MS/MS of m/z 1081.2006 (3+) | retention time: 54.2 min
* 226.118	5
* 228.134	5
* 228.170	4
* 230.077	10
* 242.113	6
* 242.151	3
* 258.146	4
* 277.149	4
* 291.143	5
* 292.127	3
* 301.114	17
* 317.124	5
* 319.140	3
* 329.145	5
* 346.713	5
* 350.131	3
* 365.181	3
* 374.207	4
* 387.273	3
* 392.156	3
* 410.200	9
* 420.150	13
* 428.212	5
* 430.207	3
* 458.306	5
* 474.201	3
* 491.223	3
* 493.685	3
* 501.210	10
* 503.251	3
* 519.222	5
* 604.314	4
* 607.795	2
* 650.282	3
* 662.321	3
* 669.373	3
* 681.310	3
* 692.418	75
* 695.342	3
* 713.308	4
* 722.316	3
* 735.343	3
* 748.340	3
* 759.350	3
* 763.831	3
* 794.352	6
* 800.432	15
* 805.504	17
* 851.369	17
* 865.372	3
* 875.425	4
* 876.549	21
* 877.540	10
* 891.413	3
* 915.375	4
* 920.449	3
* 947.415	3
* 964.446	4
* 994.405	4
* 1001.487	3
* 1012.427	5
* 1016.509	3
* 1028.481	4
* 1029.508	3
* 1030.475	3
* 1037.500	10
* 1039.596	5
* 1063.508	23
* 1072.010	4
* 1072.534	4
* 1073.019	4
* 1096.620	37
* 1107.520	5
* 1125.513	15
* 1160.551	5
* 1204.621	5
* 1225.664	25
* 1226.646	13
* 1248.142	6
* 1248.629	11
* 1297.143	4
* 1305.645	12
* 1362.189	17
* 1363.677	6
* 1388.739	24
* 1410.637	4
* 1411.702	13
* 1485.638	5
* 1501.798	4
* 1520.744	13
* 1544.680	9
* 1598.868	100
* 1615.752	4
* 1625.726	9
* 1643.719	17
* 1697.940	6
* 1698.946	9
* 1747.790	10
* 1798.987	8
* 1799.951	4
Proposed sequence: TTGC(+57.02)VLDSGDGVSH(+57.02)TVPIYEGYALPHAVIR
Probability correct: 50%
Not ruled out: TTGC(+57.02)VLDSGD(+57.02)GVSHTVPIYEGYALPHAVIR, 25%
Precursor neutral mass: 3240.580 Da
What each peak is (first sequence):
- 387.27: y(3)
- 458.31: y(4)
- 692.42: y(6)
- 346.71: y(6)^2
- 805.50: y(7)
- 876.55: y(8)
- 1039.60: y(9)
- 1096.62: y(10)
- 1225.66: y(11)
- 1388.74: y(12)
- 1501.80: y(13)
- 1598.87: y(14)
- 1697.94: y(15)
- 1798.99: y(16)
- 1204.62: y(22)^2
- 1248.14: y(23)^2
- 1305.65: y(24)^2
- 1362.19: y(25)^2
- 1411.70: y(26)^2
- 420.15: b(4)
- 519.22: b(5)
- 722.32: b(14)^2
- 1544.68: b(15)
- 1643.72: b(16)
- 1297.14: y(24)-17^2
- 242.11: b(3)-18
- 501.21: b(5)-18
- 713.31: b(14)-18^2
- 763.83: b(15)-18^2
- 1625.73: b(16)-18
- 392.16: a(4)
- 230.08: internal-GDG
- 292.13: internal-GYA
- 329.15: internal-GDGV
- 350.13: internal-YEG
- 374.21: internal-PIY
- 430.21: internal-GC(+57.02)VL
- 503.25: internal-PIYE
- 1698.95: y(15) 13C

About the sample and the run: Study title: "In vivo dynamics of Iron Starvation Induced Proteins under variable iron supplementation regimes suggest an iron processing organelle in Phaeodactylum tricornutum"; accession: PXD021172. Sample source (organism): Phaeodactylum tricornutum. The proteins were cleaved with trypsin. Instrument: Q Exactive Plus.